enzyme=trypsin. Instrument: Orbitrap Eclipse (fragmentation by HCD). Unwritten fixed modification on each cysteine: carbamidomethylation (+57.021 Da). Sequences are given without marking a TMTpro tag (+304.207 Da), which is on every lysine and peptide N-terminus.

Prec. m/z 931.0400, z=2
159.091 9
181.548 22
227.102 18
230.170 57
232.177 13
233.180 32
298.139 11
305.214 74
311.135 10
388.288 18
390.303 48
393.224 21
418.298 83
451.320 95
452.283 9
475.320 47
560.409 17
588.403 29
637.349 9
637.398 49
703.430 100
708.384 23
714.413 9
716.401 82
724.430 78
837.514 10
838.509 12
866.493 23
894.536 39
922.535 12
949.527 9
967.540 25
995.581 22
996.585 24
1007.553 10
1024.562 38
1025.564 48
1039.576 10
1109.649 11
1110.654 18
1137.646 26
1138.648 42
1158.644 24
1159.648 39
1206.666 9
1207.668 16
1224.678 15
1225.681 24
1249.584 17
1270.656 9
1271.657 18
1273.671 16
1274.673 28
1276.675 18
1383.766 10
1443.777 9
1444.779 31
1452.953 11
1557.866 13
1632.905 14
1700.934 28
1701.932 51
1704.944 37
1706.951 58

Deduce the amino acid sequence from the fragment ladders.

For precursor m/z 931.0400 and charge 2+: neutral mass 1860.065 Da.

Starting from water plus a proton (19.018), the y series reads from the C-terminus:
y1 451.320: +432.302 = K(+304.21)
y2 637.398: +186.078 = W
y3 724.430: +87.032 = S
y4 837.514: +113.084 = L/I
y5 894.536: +57.022 = G
y6 995.581: +101.045 = T
y7 1158.644: +163.063 = Y
y8 1273.671: +115.027 = D
y10 1443.777: +170.106 = a mass that would fit A + V, or G + L/I
Delta mass, final y ion to intact peptide (MH+): 417.30 = L/I with the terminal +304.21

b series from the N-terminal end, starting value H+ (1.007):
b1 418.298: +417.291 = L/I with the terminal +304.21
b2 475.320: +57.022 = G
b3 588.403: +113.083 = L/I
b4 703.430: +115.027 = D
b5 866.493: +163.063 = Y
b6 967.540: +101.047 = T
b7 1024.562: +57.022 = G
b8 1137.646: +113.084 = L/I
b9 1224.678: +87.032 = S
From the last b ion up to MH+ less water: 618.38 = a mass that would fit K(+304.21) + W

The sequence assigned to this spectrum is LGLDYTGISWK, and its computed mass is 1860.064 Da. The steps do not tell L from I, so the letters chosen there are not shown by the ladders.

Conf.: 99%
Fragment annotation: 159.091 [Imm-W] | 305.214 [tag ion] | 390.303 [a1] | 418.298 [b1] | 451.320 [y1] | 475.320 [b2] | 560.409 [a3] | 588.403 [b3] | 637.398 [y2] | 703.430 [b4] | 724.430 [y3] | 837.514 [y4] | 866.493 [b5] | 894.536 [y5] | 949.527 [b6-H2O] | 967.540 [b6] | 995.581 [y6] | 996.585 [y6 M+1] | 1024.562 [b7] | 1025.564 [b7 M+1] | 1109.649 [a8] | 1137.646 [b8] | 1158.644 [y7] | 1206.666 [b9-H2O] | 1224.678 [b9] | 1273.671 [y8] | 1443.777 [y10]